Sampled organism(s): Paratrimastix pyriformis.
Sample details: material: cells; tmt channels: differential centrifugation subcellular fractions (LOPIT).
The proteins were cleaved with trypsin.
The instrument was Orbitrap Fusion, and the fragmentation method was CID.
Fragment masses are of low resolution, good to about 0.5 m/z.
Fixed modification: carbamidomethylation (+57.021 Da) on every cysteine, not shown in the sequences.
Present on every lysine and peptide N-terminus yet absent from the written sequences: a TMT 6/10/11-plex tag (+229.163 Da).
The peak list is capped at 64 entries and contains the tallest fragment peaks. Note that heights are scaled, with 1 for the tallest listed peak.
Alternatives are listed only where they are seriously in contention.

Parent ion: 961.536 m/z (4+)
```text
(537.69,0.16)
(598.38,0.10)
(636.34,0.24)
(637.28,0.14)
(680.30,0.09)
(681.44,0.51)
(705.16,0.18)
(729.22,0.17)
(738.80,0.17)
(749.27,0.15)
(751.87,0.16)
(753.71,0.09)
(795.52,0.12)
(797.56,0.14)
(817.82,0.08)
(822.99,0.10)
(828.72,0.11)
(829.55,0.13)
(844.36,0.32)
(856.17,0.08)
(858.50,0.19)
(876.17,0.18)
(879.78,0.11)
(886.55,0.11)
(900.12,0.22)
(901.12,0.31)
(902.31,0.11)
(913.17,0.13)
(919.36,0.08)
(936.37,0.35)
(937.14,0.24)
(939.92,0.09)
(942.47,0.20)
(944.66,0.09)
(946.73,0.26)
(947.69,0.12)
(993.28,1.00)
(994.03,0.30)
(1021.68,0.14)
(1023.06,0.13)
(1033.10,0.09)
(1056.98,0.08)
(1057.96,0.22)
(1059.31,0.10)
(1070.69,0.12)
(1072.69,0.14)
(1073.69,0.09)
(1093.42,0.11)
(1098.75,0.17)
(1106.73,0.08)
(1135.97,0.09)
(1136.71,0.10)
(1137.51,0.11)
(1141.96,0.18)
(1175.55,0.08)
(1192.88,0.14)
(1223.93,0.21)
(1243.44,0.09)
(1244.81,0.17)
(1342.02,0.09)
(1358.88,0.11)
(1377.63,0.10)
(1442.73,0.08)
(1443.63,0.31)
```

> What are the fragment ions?
636.34 = y6+; 749.27 = y7+; 844.36 = b11++; 901.12 = b12++; 936.37 = b13++; 993.28 = b14++; 1021.68 = b15++; 1072.69 = y10+; 1073.69 = y10+ iso1; 1192.88 = b19++; 1243.44 = y25++ or b20++; 1244.81 = y12+; 1358.88 = y13+ or b8+; 1442.73 = b24++ or y14-NH3+

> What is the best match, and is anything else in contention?
VIEEDKDAVTELALGATGLTNGDLPLLSGAFVR - high, 99%

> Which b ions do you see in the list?
b11, b12, b13, b14, b15 and b19.

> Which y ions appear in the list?
y6, y7, y10 and y12.

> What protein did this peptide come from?
DENN (AEX-3) domain (PAPYR_1368, A0ABQ8UUY3), residues 1543 to 1575.